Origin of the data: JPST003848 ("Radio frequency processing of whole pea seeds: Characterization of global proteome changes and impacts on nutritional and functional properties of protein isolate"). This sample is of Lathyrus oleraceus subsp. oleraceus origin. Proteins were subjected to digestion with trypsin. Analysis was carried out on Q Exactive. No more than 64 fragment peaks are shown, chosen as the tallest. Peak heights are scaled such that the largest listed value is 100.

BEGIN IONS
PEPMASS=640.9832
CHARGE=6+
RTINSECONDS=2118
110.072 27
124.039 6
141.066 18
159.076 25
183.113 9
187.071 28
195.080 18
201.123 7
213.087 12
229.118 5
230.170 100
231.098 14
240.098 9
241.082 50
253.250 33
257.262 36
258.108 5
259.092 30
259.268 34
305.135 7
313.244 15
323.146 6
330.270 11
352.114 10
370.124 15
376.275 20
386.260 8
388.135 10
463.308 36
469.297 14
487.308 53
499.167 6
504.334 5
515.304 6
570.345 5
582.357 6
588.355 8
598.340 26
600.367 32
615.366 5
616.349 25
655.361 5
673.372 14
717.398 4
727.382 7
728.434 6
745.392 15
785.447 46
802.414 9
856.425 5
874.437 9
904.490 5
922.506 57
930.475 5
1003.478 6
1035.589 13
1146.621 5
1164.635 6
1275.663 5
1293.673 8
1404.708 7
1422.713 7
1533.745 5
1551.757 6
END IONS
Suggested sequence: GEEK[+229.1629]EQVEEK[+229.1629]EEEEEEEEEIHGQHSK[+229.1629] (prob. 99%)
Modified residues: a TMT 6/10/11-plex tag on K4, a TMT 6/10/11-plex tag on K10 and a TMT 6/10/11-plex tag on K26
Elemental formula: C152[13C]12H257N38[15N]3O64
Monoisotopic mass: 3839.8430 Da
Explained intensity: 55%
Backbone bonds with an ion: 14 of 25
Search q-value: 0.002
Protein's organism: Pisum sativum
Ions assigned: 110.072: imm(H) | 159.076: a2 | 187.071: b2 | 230.170: cleaved tag | 323.146: internal HGQ | 370.124: internal EEE-18 | 376.275: y1 | 388.135: internal EEE | 463.308: y2 | 582.357: y3-18 | 598.340: internal EEK[+229.1629]-18 | 600.367: y3 | 615.366: internal K[+229.1629]EQ | 616.349: internal EEK[+229.1629] | 655.361: b4-18 | 673.372: b4 | 745.392: internal EEK[+229.1629]E | 785.447: y5 | 802.414: b5 | 904.490: y6-18 | 922.506: y6 | 930.475: b6 | 1035.589: y7 | 1146.621: y8-18 | 1164.635: y8 | 1275.663: y9-18 | 1293.673: y9 | 1404.708: y10-18 | 1422.713: y10 | 1533.745: y11-18 | 1551.757: y11